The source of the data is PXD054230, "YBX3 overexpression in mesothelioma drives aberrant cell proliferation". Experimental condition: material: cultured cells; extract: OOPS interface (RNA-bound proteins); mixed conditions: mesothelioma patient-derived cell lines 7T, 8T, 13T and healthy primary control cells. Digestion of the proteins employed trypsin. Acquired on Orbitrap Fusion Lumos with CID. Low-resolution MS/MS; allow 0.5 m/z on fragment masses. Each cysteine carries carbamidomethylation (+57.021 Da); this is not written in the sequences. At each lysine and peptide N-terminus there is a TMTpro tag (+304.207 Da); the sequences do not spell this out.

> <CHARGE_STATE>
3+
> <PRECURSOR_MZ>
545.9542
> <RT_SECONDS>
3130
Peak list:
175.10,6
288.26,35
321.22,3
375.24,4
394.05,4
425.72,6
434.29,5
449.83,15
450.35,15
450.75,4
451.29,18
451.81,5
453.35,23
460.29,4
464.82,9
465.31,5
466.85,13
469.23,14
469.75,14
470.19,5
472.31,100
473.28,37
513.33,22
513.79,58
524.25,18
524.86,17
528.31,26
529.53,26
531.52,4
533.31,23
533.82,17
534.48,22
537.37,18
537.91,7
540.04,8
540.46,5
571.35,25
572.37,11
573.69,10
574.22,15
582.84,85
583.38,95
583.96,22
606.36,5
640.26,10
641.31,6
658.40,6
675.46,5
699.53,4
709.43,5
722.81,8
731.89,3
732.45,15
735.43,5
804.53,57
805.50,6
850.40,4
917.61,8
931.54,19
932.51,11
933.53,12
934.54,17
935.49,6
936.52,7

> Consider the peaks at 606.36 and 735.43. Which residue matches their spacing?
Observed difference: 129.07. Matching residue: glutamate (E). Residue mass: 129.04.

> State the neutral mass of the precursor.
The m/z less the proton mass (1.00728), all multiplied by 3, is 1634.841 Da.

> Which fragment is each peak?
y1 at 175.10; y2 at 288.26; y3 at 375.24; y4 at 472.31; y5 at 571.35; y6 at 699.53; y7 2+ at 394.05; y8 2+ at 451.29; b3 at 606.36; b4 at 735.43; b5 at 850.40; b6 2+ at 469.23; b7 2+ at 533.31; b8 2+ at 582.84; b7-H2O 2+ at 524.25; prec-H2O 3+ at 540.04; y4 isotope at 473.28; y5 isotope at 572.37

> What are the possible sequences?
* ATEEDSQVPSIR - high

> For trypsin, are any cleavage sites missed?
Missed sites: 0.

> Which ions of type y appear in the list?
y1, y2, y3, y4, y5, y6, y7 and y8.

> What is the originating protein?
Polypeptide N-acetylgalactosaminyltransferase 1 (GALNT1, Q10472), residues 527 to 538.